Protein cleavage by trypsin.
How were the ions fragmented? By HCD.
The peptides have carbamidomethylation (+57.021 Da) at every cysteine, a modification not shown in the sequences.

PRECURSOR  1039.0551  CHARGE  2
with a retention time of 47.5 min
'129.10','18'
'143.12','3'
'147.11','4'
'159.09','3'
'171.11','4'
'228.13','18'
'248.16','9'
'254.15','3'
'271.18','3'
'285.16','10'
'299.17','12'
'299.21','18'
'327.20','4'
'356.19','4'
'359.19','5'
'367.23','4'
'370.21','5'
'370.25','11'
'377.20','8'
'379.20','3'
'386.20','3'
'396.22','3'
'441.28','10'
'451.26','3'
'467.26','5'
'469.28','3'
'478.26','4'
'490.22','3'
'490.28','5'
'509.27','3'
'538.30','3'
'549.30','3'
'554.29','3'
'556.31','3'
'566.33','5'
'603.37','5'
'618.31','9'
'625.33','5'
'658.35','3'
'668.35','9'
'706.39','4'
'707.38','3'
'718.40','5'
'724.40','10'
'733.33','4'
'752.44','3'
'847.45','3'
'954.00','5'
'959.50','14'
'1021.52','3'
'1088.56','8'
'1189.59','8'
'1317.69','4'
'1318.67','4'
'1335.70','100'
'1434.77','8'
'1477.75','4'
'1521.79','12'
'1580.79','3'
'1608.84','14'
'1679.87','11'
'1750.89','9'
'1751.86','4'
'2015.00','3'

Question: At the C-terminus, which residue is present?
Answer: The residue is lysine (K).

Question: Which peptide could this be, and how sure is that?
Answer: GIGVAASSVPMNFKDLIETK [0.99]

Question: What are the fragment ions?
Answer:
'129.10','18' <y1-H2O>
'143.12','3' <a2>
'147.11','4' <y1>
'159.09','3' <?>
'171.11','4' <b2>
'228.13','18' <b3>
'248.16','9' <y2>
'254.15','3' <?>
'271.18','3' <?>
'285.16','10' <?>
'299.17','12' <internal GVAA>
'299.21','18' <a4>
'327.20','4' <b4>
'356.19','4' <?>
'359.19','5' <y3-H2O>
'367.23','4' <?>
'370.21','5' <?>
'370.25','11' <?>
'377.20','8' <y3>
'379.20','3' <?>
'386.20','3' <?>
'396.22','3' <?>
'441.28','10' <a6>
'451.26','3' <b6-H2O>
'467.26','5' <?>
'469.28','3' <b6>
'478.26','4' <?>
'490.22','3' <?>
'490.28','5' <y4>
'509.27','3' <?>
'538.30','3' <b7-H2O>
'549.30','3' <?>
'554.29','3' <?>
'556.31','3' <b7>
'566.33','5' <?>
'603.37','5' <y5>
'618.31','9' <internal PMNFK>
'625.33','5' <b8-H2O>
'658.35','3' <?>
'668.35','9' <y11^2>
'706.39','4' <?>
'707.38','3' <?>
'718.40','5' <y6>
'724.40','10' <b9-H2O>
'733.33','4' <internal PMNFKD>
'752.44','3' <?>
'847.45','3' <?>
'954.00','5' <y18^2>
'959.50','14' <?>
'1021.52','3' <?>
'1088.56','8' <?>
'1189.59','8' <?>
'1317.69','4' <y11-H2O>
'1318.67','4' <y11-NH3>
'1335.70','100' <y11>
'1434.77','8' <y12>
'1477.75','4' <?>
'1521.79','12' <y13>
'1580.79','3' <?>
'1608.84','14' <y14>
'1679.87','11' <y15>
'1750.89','9' <y16>
'1751.86','4' <?>
'2015.00','3' <?>